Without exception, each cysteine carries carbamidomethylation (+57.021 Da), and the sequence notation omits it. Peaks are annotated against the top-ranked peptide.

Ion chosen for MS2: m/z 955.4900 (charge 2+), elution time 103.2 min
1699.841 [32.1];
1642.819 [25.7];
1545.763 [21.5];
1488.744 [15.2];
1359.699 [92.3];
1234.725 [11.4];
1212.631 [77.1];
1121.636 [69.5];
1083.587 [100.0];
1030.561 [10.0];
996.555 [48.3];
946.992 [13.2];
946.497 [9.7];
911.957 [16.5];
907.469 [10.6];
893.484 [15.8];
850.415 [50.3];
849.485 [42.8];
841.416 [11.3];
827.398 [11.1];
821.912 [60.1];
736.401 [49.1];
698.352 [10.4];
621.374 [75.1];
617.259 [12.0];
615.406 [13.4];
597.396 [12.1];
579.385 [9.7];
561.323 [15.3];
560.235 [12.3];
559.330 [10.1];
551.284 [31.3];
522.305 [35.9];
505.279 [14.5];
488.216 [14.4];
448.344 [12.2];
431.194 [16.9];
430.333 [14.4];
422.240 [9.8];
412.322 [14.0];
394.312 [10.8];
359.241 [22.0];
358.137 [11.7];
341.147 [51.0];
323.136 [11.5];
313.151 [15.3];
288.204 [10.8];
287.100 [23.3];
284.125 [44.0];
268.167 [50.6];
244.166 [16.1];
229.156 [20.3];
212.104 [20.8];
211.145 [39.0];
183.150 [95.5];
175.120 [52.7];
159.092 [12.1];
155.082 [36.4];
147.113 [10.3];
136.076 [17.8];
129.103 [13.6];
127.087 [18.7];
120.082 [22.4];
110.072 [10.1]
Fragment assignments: 175.120 (y1 +R), 288.204 (y2 +I), 359.241 (y3 +A), 522.305 (y4 +Y), 621.374 (y5 +V), 736.401 (y6 +D), 849.485 (y7 +I), 996.555 (y8 +F), 1083.587 (y9 +S), 1212.631 (y10 +E), 1359.699 (y11 +F), 1488.744 (y12 +E), 1545.763 (y13 +G), 1642.819 (y14 +P), 821.912 (y14^2+), 1699.841 (y15 +G), 850.415 (y15^2+), 211.145 (b2 +PL), 268.167 (b3 +G), 422.240 (b5 +PG), 551.284 (b6 +E), 698.352 (b7 +F), 827.398 (b8 +E), 505.279 (y4-17), 841.416 (y15-18^2+), 183.150 (a2), 127.087 (int(GP-28)), 155.082 (int(GP)), 212.104 (int(GPG)), 284.125 (int(PGE)), 341.147 (int(GPGE)), 431.194 (int(PGEF)), 560.235 (int(PGEFE)), 120.082 (imm F), 136.076 (imm Y)
Best hit: PLGPGEFESFIDVYAIR, very high, 99%
Elemental formula: C90H132N20O26; Calculated mass: 1908.9622 Da; Error: +1.7 ppm; Intensity explained: 75%; Bond coverage: 15 of 16; Taxon: Homo sapiens; Order not shown by the fragments: P1-L2

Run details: The material is from Homo sapiens. Sample conditions: material: bladder tissue; method: LC-MS/MS, Q Exactive HF. Proteins were cut into peptides with trypsin. Fragmentation: HCD.